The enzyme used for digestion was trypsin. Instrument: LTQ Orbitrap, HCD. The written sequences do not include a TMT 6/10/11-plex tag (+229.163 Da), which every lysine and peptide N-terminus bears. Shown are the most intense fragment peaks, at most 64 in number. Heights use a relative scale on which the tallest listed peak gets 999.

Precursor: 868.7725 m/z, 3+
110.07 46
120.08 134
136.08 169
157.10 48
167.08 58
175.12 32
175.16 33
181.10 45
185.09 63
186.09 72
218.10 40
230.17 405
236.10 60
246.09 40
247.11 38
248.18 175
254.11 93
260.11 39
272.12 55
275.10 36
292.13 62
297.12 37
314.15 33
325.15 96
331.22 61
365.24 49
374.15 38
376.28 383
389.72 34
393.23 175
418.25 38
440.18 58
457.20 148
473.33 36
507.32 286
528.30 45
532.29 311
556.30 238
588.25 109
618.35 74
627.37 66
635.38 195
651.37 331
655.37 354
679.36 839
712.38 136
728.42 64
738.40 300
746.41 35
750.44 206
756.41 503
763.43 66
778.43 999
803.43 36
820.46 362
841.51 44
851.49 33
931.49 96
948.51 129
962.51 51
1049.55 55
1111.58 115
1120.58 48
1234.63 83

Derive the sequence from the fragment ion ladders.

The uncharged mass of the precursor at m/z 868.7725 (3+) is 2603.296 Da.

y series, reading in from the C-terminus, initial value water plus a proton (19.018):
y1 376.28: +357.26 = K(+229.16)
y2 507.32: +131.04 = M
y3 635.38: +128.06 = Q
y4 763.43: +128.05 = Q
y5 820.46: +57.03 = G
y6 948.51: +128.05 = Q
y7 1111.58: +163.07 = Y
Step from the last y ion to MH+: 1492.72 = a stretch of undetermined residues

b ions in order from the N-terminus, measured from a proton (1.007):
b1 331.22: +330.21 = T with the terminal +229.16
b2 418.25: +87.03 = S
b3 532.29: +114.04 = N
b4 679.36: +147.07 = F
b5 778.43: +99.07 = V
b7 962.51: +184.08 = possibly P + S (order not shown)
b8 1049.55: +87.04 = S
b9 1120.58: +71.03 = A
b10 1234.63: +114.05 = N

Given the precursor mass, the b ion at 1234.63 and the y ion at 1111.58 break bonds that are 259.10 apart: possibly C + R, or M + Q (order not shown)

Result: TSNFV[184.08 Da]SAN[259.10 Da]YQGQQMK, incomplete where a mass is shown.

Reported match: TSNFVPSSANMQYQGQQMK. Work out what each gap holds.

PS accounts for the 184.08 gap (calc. 184.085).
MQ accounts for the 259.10 gap (calc. 259.099).
The whole peptide comes to 2603.288 Da, against 2603.296 measured.

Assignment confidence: 0.99
Assigned peaks: {"778.43": "b5", "679.36": "b4", "230.17": "cleaved tag", "376.28": "y1", "820.46": "y5", "651.37": "a4", "532.29": "b3", "507.32": "y2", "556.30": "y7^2", "750.44": "a5", "635.38": "y3", "136.08": "Y immonium", "457.20": "internal PSSAN", "120.08": "F immonium", "948.51": "y6", "1111.58": "y7", "588.25": "internal PSSANM", "931.49": "y6-NH3", "254.11": "internal PSS-H2O", "1234.63": "b10", "618.35": "y3-NH3", "186.09": "internal AN", "763.43": "y4", "185.09": "internal PS", "292.13": "internal QY", "331.22": "b1", "167.08": "internal PS-H2O", "272.12": "internal PSS", "1049.55": "b8", "962.51": "b7", "157.10": "internal PS-CO", "1120.58": "b9", "218.10": "internal NM-CO", "246.09": "internal NM", "260.11": "internal MQ", "418.25": "b2", "374.15": "internal NMQ", "803.43": "y5-NH3", "746.41": "y4-NH3", "314.15": "internal QGQ"}